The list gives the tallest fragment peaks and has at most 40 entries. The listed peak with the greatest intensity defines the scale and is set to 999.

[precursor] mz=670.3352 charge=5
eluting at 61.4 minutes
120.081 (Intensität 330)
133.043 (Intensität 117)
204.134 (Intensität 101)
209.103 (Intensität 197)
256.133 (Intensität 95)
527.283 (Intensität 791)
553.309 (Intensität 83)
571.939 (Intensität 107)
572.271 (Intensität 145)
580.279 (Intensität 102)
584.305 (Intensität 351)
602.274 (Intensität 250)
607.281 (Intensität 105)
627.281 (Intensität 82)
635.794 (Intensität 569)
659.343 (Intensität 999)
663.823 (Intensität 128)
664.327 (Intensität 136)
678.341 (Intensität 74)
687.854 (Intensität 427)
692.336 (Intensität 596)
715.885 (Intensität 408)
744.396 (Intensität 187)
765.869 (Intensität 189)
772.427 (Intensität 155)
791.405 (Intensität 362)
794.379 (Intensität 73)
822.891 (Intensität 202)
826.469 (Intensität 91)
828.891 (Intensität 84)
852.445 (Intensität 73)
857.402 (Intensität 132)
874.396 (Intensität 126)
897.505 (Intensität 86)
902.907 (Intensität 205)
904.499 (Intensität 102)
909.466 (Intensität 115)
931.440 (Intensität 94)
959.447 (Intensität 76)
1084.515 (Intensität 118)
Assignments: y2 204.134, y5 527.283, y8 826.469, y9 897.505, y11++ 553.309, y13++ 659.343, y14++ 715.885, y15++ 772.427, y16++ 852.445, y17++ 909.466, b2 209.103, b11++ 635.794, b12++ 692.336, b13++ 765.869, b14++ 822.891, b15++ 902.907, b15+++ 602.274, b16++ 959.447, b11-NH3++ 627.281, immonium F 120.081, immonium C(cam) 133.043
Assignment: AHESVNK(cam)DFGQIFNC(cam)LLPDAHASLVPPEGK
Confidence in the match: 20%
Runners-up: AHESVNKD(cam)FGQIFNC(cam)LLPDAHASLVPPEGK, 10%; AHE(cam)SVNKDFGQIFNC(cam)LLPDAHASLVPPEGK, 10%; something else, 60%
The fragments leave the site open.
Neutral mass: 3346.640 Da

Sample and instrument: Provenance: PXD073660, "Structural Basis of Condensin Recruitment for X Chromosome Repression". The origin of the sample is Caenorhabditis elegans. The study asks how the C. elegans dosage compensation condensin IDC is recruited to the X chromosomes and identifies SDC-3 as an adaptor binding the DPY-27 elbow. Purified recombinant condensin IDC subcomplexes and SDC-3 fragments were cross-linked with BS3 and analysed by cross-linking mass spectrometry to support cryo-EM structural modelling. Experimental condition: treatment: BS3 cross-linking; dose: 0.5 mM BS3; extract: in-gel trypsin digest of cross-linked bands. The peptides come from proteins digested with trypsin. Instrument used: Orbitrap Ascend.